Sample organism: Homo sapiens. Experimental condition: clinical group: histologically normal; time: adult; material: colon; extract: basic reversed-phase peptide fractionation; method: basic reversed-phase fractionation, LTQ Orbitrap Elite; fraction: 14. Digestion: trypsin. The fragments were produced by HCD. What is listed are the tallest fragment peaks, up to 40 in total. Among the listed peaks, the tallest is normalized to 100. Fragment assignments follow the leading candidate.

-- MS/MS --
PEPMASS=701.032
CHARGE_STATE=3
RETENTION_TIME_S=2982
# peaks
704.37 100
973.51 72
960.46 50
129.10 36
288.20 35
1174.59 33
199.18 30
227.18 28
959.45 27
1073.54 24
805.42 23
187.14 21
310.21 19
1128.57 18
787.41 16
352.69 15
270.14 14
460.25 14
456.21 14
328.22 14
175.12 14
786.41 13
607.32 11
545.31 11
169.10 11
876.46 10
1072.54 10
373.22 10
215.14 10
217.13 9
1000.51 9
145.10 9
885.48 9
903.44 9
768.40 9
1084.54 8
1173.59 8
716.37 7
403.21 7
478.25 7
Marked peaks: 175.12 = y1, 373.22 = y3, 460.25 = y4, 607.32 = y5, 704.37 = y6, 352.69 = y6 2+, 805.42 = y7, 403.21 = y7 2+, 876.46 = y8, 973.51 = y9, 545.31 = b5, 786.41 = b8, 885.48 = b9, 1000.51 = b10, 1128.57 = b11, 787.41 = y7-H2O, 478.25 = y9-H2O 2+, 1084.54 = y10-NH3, 768.40 = b8-H2O, 145.10 = a2, 169.10 = int(PA), 270.14 = int(PAT), 456.21 = int(PGSVN(+0.98))
Shortlist:
#1 TAKPFPGSVN(+0.98)QPATPFSPTR (95%)
Modified residues: deamidation on N10 | Monoisotopic mass: 2100.0640 Da | Share of listed intensity explained: 53% | Protein match: Synaptopodin-2 (SYNPO2, Q9UMS6) | Residues: 588-607 | Taxon: Homo sapiens